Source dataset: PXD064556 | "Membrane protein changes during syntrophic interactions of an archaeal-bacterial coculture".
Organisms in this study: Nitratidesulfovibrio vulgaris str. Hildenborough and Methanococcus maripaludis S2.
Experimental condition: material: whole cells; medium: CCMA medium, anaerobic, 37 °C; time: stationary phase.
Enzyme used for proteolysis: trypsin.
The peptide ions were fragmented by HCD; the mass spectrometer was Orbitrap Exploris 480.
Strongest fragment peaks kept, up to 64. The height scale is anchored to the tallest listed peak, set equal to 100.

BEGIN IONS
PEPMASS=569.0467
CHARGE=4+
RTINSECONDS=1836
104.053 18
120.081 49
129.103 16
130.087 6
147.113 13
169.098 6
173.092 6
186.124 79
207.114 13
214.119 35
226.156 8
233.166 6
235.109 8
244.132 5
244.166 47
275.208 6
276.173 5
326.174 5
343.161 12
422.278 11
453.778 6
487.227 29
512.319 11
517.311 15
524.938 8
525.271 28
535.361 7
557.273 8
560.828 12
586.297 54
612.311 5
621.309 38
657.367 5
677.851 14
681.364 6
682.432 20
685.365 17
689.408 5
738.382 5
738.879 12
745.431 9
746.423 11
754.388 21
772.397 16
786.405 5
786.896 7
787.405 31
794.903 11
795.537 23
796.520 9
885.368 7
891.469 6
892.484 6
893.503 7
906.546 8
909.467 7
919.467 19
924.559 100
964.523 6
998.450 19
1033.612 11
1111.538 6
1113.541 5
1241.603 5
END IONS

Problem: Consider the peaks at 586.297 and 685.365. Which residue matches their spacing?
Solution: The separation is 99.068, consistent with valine (V) at residue mass 99.068.

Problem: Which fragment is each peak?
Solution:
ion	m/z
y1 +K	147.113
y2 +P	244.166
y7	909.467
y9²⁺ +GF	557.273
y11 +GA	1241.603
y11²⁺	621.309
y12²⁺ +L	677.851
y14²⁺ +SF	794.903
b4	487.227
b5 +V	586.297
b6 +V	685.365
b7 +S	772.397
b8 +F	919.467
y1-H2O	129.103
y1-NH3	130.087
y2-H2O	226.156
b4-H2O²⁺	235.109
b7-H2O	754.388
a6	657.367
a8	891.469
F immonium	120.081

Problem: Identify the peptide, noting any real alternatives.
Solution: NRTDVVSFLGAGFYDHHIPK, 99%
Probable second peptide in the scan: NVELFIFKK, 2+, precursor 569.34. Ions: b2 214.119, y2 275.208, b3 343.161, y3 422.278, y4 535.361, y5 682.432, y7 924.559